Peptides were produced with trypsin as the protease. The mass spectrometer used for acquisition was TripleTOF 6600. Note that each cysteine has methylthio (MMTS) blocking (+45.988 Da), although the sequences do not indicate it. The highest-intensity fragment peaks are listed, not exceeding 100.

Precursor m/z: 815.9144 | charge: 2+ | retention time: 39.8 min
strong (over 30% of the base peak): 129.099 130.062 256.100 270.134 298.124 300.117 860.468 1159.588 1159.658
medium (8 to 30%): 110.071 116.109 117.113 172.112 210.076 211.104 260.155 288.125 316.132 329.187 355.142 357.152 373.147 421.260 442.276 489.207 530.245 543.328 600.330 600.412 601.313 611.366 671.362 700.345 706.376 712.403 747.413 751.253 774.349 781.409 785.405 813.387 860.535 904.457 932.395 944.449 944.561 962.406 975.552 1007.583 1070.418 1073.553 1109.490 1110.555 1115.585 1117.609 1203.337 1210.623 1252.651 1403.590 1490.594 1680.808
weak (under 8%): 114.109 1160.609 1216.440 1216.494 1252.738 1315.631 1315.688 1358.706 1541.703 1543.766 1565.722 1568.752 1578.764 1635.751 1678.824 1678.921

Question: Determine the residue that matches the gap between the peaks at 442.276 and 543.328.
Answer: Measured gap 101.052 versus residue mass 101.048: a match to threonine (T).

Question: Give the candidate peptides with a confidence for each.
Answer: EWGVPSDLFGTLPGR
Match probability: 0.99

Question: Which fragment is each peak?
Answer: y3 +PGR = 329.187 | y4 +L = 442.276 | y5 +T = 543.328 | y6 +G = 600.330 | y7 +F = 747.413 | y8 +L = 860.468 | y9 +D = 975.552 | y11 +PS = 1159.588 | y13 +GV = 1315.688 | b2 +EW = 316.132 | b3 +G = 373.147 | b2-18 = 298.124 | b3-18 = 355.142 | a2 = 288.125 | PSD internal = 300.117 | y11 13C = 1160.609

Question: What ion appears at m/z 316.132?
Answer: The signal at m/z 316.132 is annotated b2: the first 2 residues (EW), charge 1+.

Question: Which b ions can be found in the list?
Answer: b2 and b3.

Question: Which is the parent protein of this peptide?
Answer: Peroxiredoxin Q, chloroplastic (COLO4_21219, A0A1R3IUW5), residues 168 to 182.

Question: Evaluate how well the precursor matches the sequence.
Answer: Compared with the calculated m/z (815.9148), the error amounts to -0.5 ppm.